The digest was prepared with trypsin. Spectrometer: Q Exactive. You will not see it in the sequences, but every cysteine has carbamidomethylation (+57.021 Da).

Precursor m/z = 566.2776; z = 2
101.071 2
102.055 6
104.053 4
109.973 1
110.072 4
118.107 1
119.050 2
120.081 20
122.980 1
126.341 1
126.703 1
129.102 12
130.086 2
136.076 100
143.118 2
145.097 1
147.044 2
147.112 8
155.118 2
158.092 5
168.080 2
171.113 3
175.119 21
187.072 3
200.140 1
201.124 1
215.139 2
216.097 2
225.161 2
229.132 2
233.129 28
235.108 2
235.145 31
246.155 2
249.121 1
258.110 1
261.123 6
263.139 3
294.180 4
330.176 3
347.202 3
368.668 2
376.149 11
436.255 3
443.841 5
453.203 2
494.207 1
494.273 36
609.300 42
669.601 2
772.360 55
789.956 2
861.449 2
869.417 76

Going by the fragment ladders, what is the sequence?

The 2+ precursor at m/z 566.2776 corresponds to a neutral mass of 1130.541 Da.

The y-ion series, read from the C-terminus, with a start of 19.018 (water plus a proton):
y1 175.119: +156.101 = R
y2 246.155: +71.036 = A
y3 347.202: +101.047 = T
y4 494.273: +147.071 = F
y5 609.300: +115.027 = D
y6 772.360: +163.060 = Y
y7 869.417: +97.057 = P
The gap from the last y ion to the whole peptide (MH+) is 262.13, which corresponds to a mass that would fit V + Y

Sequence with mass gaps: <262.13>PYDFTAR.

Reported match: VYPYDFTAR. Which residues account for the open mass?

262.13: VY, 262.132 by calculation
Total: 1130.540 Da calculated, 1130.541 Da from the precursor.

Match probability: 0.99
What each peak is: 136.076: imm(Y) | 869.417: y(7)+ | 772.360: y(6)+ | 609.300: y(5)+ | 494.273: y(4)+ | 235.145: a(2)+ | 233.129: internal-YP-CO | 175.119: y(1)+ | 120.081: imm(F) | 376.149: internal-PYD | 261.123: internal-YP | 158.092: y(1)-NH3+ | 347.202: y(3)+ | 330.176: y(3)-NH3+ | 263.139: b(2)+ | 246.155: y(2)+ | 229.132: y(2)-NH3+ | 249.121: internal-FT